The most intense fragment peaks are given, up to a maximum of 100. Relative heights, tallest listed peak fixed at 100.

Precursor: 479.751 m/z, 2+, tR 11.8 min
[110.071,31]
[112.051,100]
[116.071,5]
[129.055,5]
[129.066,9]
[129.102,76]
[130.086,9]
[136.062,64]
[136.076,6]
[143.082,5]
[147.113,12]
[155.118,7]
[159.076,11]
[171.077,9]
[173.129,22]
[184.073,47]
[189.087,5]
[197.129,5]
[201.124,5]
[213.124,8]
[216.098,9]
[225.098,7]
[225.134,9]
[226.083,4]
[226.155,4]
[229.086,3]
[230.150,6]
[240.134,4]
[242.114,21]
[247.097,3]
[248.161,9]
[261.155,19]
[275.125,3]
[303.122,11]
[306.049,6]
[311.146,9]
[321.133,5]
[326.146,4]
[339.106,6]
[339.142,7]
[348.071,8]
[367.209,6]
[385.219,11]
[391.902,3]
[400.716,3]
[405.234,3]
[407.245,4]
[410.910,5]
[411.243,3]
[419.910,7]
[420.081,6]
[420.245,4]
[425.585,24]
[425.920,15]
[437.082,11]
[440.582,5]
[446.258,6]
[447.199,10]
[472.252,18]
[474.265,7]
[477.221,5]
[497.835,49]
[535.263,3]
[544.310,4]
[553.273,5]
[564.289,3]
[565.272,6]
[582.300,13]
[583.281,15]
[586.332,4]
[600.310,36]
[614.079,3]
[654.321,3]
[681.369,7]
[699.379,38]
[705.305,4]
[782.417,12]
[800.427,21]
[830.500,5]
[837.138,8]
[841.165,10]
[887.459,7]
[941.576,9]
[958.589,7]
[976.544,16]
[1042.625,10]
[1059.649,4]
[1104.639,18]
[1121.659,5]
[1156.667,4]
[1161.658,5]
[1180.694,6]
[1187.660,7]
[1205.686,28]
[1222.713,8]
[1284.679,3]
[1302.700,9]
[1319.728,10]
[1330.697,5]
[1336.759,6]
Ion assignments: y1-H2O = 129.102, y6 = 699.379, y5 = 600.310, imm. H = 110.071, b3-H2O = 242.114, y7 = 800.427, y4 = 472.252, y5-NH3 = 583.281, y5-H2O = 582.300, y1 = 147.113, y7-H2O = 782.417, y3 = 385.219, b2 = 159.076, y1-NH3 = 130.086, y2 = 248.161, y8 = 887.459, y6-H2O = 681.369, y3-H2O = 367.209, y2-H2O = 230.150, internal SHT = 326.146, y7^2+ = 400.716
Proposed sequence: ASTVQSHTK (very strong)
Mods: none | Calculated monoisotopic mass: 957.4880 Da | Taxon: Homo sapiens | Order taken from the database: none

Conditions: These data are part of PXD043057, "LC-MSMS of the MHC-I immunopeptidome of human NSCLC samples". organism=Homo sapiens. Sample details: material: lung tumor tissue; clinical group: non-small cell lung carcinoma; extract: MHC class I immunoprecipitation (W6/32), eluted peptides. Measurement was carried out with no protease digestion. The mass spectrometer used for acquisition was orbitrap.